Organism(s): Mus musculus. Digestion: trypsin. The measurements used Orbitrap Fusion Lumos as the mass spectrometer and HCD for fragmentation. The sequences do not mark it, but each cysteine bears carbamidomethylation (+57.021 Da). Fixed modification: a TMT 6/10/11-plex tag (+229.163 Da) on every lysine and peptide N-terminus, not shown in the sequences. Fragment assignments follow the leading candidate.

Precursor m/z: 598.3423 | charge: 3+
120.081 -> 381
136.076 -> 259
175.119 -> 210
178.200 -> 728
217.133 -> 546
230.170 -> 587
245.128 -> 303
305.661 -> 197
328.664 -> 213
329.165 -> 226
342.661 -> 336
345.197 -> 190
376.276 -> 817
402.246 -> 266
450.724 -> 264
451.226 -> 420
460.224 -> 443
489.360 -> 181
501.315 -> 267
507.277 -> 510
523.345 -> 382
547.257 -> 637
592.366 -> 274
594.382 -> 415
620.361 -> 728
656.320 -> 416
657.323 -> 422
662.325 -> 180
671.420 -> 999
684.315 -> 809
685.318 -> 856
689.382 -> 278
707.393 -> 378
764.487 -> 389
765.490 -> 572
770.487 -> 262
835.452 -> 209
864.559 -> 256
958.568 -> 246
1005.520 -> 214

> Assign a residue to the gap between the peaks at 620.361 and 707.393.
A gap of 87.032 fits serine (S), residue mass 87.032.

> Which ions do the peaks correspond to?
y1: 175.12
y4: 402.25
y5: 501.32
y7: 671.42
y8: 770.49
y10: 958.57
b3: 507.28
b4: 620.36
b5: 707.39
b6: 835.45
b5-H2O: 689.38
b8-H2O: 1005.52
a4: 592.37
immonium Y: 136.08
whole tag: 230.17

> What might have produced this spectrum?
  GYGLSQSTVGIVGLGR - high

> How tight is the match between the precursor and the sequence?
The mass error is +0.3 ppm, as the calculated m/z is 598.3421.